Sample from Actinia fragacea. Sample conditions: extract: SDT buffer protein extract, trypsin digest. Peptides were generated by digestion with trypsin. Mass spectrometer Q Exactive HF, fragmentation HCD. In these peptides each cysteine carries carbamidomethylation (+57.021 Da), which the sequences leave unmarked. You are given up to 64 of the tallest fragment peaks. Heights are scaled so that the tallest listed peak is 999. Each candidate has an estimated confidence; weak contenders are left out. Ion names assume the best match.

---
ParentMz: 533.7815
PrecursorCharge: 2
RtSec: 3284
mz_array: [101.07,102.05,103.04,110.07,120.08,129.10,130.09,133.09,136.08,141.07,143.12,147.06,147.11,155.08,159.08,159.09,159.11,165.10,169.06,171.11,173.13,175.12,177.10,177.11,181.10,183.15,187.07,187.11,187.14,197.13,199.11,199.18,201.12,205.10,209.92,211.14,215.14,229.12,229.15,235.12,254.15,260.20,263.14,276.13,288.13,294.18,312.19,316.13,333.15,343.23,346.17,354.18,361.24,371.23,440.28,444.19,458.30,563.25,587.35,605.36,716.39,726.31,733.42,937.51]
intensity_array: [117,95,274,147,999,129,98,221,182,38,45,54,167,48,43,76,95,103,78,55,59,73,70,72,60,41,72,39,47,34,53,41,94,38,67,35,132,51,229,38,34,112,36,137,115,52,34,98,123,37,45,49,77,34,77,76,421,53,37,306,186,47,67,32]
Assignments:
147.11,y1 +K
260.20,y2 +L
361.24,y3 +T
458.30,y4 +P
605.36,y5 +F
733.42,y6 +Q
937.51,y8 +GF
187.07,b2 +EG
129.10,y1-H2O
130.09,y1-NH3
343.23,y3-H2O
440.28,y4-H2O
587.35,y5-H2O
294.18,y5-H2O^2
716.39,y6-NH3
169.06,b2-H2O
316.13,b3-H2O
444.19,b4-H2O
102.05,a1
159.08,a2
171.11,int PT-CO
177.10,int GF-CO
181.10,int PT-H2O
187.14,int TL-CO
197.13,int TL-H2O
199.11,int PT
205.10,int GF
215.14,int TL
276.13,int FQ
312.19,int PTL
333.15,int GFQ
346.17,int FPT
101.07,Imm-Q
120.08,Imm-F
Peptide call: EGFQFPTLK - confident
Modified residues: none
Molecular formula: C51H75N11O14
Calculated monoisotopic mass: 1065.5495 Da
Share of listed intensity explained: 63%
Bonds covered: 8 of 8
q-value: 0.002
Source protein: Hepatocyte growth factor-regulated tyrosine kinase substrate (LOC116299512, A0A6P8ID85)
Observed mass: 1065.548 Da
Stretches of unproven order: none